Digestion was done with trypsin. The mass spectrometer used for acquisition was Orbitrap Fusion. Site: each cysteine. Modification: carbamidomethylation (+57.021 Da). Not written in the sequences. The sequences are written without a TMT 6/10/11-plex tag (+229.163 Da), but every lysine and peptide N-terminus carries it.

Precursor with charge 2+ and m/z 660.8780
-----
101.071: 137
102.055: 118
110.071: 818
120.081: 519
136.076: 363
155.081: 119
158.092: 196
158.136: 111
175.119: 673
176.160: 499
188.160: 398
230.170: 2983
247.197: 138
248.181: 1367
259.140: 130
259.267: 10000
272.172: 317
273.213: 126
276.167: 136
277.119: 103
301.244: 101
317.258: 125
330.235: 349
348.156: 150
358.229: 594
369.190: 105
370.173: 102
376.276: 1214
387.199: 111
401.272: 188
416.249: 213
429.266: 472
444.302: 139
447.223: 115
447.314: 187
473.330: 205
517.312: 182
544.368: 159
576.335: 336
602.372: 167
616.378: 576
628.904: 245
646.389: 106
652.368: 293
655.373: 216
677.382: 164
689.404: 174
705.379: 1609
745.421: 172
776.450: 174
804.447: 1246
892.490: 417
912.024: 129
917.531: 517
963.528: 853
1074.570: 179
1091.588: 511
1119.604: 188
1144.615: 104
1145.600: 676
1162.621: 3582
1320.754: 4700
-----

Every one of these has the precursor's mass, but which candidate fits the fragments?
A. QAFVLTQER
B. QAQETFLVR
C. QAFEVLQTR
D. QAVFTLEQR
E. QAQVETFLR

C, namely QAFEVLQTR.

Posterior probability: 99%
Labelled peaks: 1320.754 = parent+, 230.170 = tag ion, 705.379 = b4+, 804.447 = b5+, 963.528 = y8+, 175.119 = y1+, 358.229 = b1+, 616.378 = y5+, 120.081 = immonium F, 917.531 = b6+, 429.266 = b2+, 892.490 = y7+, 330.235 = a1+, 576.335 = b3+, 652.368 = parent-NH3++, 158.092 = y1-NH3+, 401.272 = a2+, 517.312 = y4+, 776.450 = a5+, 745.421 = y6+, 677.382 = a4+, 348.156 = int AFE, 101.071 = immonium Q, 276.167 = y2+, 259.140 = y2-NH3+, 102.055 = immonium E, 447.223 = int AFEV, 387.199 = y3-NH3+